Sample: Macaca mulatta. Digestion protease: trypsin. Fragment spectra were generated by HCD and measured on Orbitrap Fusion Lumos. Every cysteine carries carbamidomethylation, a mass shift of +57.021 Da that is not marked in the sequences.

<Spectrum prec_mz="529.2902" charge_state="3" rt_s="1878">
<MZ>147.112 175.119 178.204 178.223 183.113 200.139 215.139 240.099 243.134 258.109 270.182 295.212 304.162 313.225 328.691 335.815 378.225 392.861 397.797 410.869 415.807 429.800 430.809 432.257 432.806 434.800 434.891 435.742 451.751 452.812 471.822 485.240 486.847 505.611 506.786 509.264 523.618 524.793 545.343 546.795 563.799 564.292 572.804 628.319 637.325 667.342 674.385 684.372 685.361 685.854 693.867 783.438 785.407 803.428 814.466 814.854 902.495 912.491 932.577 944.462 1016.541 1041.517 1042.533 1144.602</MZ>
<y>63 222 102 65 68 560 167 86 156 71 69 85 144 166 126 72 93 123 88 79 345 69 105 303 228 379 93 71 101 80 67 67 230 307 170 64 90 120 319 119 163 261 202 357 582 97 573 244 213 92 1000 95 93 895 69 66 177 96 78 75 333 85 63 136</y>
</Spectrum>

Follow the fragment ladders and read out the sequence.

Precursor neutral mass is 1584.849 Da (m/z 529.2902, charge state 3+).

y series from the C-terminal end, starting value H2O + H+ (19.018):
y1 175.119: +156.101 = R
y2 304.162: +129.043 = E
y3 432.257: +128.095 = K
y4 545.343: +113.086 = L/I
y5 674.385: +129.042 = E
y6 803.428: +129.043 = E
y7 902.495: +99.067 = V
y8 1016.541: +114.046 = N
y9 1144.602: +128.061 = Q
Delta (MH+ - last y): 441.25 = a stretch of undetermined residues

b ions: N-terminus first, starting mass one proton (1.007):
b2 200.139: +199.132 = a gap that could be A + K
b3 313.225: +113.086 = L/I
b? 684.372: +371.147 = a stretch of undetermined residues
b? 783.438: +99.066 = V
b? 912.491: +129.053 = E
b? 1041.517: +129.026 = E

Across the two ladders, b 313.225 to the complement of y 1144.602: 129.04 = E

Partial sequence: {199.132}LEQNVEELKER. Each L may be isoleucine.

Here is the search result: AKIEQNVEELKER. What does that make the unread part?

Gap 199.132 -> AK (199.132)
Calculated mass 1584.847 Da; observed 1584.849 Da.

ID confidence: 99%
Peak assignments: 175.119 -> y1, 183.113 -> b2-NH3, 200.139 -> b2, 215.139 -> internal IE-CO, 240.099 -> internal EQ-H2O, 243.134 -> internal IE, 258.109 -> internal EQ, 295.212 -> b3-H2O, 304.162 -> y2, 313.225 -> b3, 328.691 -> y5-H2O^2+, 432.257 -> y3, 451.751 -> y7^2+, 485.240 -> internal IEQN, 505.611 -> y12^3+, 523.618 -> parent-NH3^3+, 545.343 -> y4, 563.799 -> y9-H2O^2+, 564.292 -> y9-NH3^2+, 572.804 -> y9^2+, 628.319 -> y10-H2O^2+, 637.325 -> y10^2+, 667.342 -> b6-NH3, 674.385 -> y5, 684.372 -> b6, 685.361 -> y11-NH3^2+, 693.867 -> y11^2+, 783.438 -> b7, 803.428 -> y6, 902.495 -> y7, 912.491 -> b8, 1016.541 -> y8, 1041.517 -> b9, 1144.602 -> y9